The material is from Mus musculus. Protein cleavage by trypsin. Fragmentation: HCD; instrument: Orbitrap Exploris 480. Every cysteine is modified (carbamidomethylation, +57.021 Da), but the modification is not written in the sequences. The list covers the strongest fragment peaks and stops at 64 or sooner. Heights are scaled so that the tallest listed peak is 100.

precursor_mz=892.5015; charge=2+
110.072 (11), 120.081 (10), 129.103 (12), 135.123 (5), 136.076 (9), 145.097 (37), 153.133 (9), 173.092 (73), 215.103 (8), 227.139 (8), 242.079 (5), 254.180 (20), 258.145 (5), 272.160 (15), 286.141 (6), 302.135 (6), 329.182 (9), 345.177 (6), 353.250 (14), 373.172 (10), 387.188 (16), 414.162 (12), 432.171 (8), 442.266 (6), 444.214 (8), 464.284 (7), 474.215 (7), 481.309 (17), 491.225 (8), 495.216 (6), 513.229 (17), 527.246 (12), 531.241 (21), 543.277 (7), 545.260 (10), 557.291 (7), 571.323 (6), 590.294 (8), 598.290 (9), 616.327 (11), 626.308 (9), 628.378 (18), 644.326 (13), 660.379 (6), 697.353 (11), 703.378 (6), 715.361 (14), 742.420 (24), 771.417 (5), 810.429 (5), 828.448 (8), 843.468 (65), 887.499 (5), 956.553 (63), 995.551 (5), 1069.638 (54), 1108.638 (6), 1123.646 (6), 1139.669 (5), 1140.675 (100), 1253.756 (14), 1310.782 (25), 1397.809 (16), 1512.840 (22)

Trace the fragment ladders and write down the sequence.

Precursor at m/z 892.5015 and 2+, hence neutral mass 1782.988 Da.

y ladder from the C-terminus, baseline water + proton = 19.018:
y1 153.133: +134.115 = K(+6.02)
y2 254.180: +101.047 = T
y3 353.250: +99.070 = V
y4 481.309: +128.059 = Q
y5 628.378: +147.069 = F
y6 742.420: +114.042 = N
y7 843.468: +101.048 = T
y8 956.553: +113.085 = L/I
y9 1069.638: +113.085 = L/I
y10 1140.675: +71.037 = A
y11 1253.756: +113.081 = L/I
y12 1310.782: +57.026 = G
y13 1397.809: +87.027 = S
y14 1512.840: +115.031 = D
From the final y ion to the whole peptide (MH+): 271.16 = an unassigned stretch

Take a proton (1.007) as the start and read the b series from the N-terminus:
b2 173.092: +172.085 = a gap (could be A + T, in either order)
b3 272.160: +99.068 = V
b4 387.188: +115.028 = D
b5 474.215: +87.027 = S
b6 531.241: +57.026 = G
b7 644.326: +113.085 = L/I
b8 715.361: +71.035 = A
b9 828.448: +113.087 = L/I

These singly charged ions give only part of the sequence: [gap 172.085]VDSGLALLTNFQVTK[Label:13C(6)]. Each L may be isoleucine.

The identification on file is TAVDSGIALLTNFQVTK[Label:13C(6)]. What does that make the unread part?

TA accounts for the 172.085 gap (calc. 172.085).
Its calculated mass is 1782.982 Da, and the precursor gives 1782.988.

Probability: 0.99
Labelled peaks: imm. F 120.081 | y1-H2O 135.123 | a2 145.097 | y1 153.133 | b2 173.092 | VD internal 215.103 | y2 254.180 | SGI internal 258.145 | b3 272.160 | AVD internal 286.141 | VDS internal 302.135 | LTN internal 329.182 | y3 353.250 | AVDS internal 373.172 | b4 387.188 | LLTN internal 442.266 | y4-NH3 464.284 | b5 474.215 | y4 481.309 | TNFQ internal 491.225 | b6-H2O 513.229 | b6 531.241 | a7 616.327 | y5 628.378 | b7 644.326 | b8-H2O 697.353 | b8 715.361 | y6 742.420 | b9-H2O 810.429 | b9 828.448 | y7 843.468 | y8 956.553 | y9 1069.638 | y10-NH3 1123.646 | y10 1140.675 | y11 1253.756 | y12 1310.782 | y13 1397.809 | y14 1512.840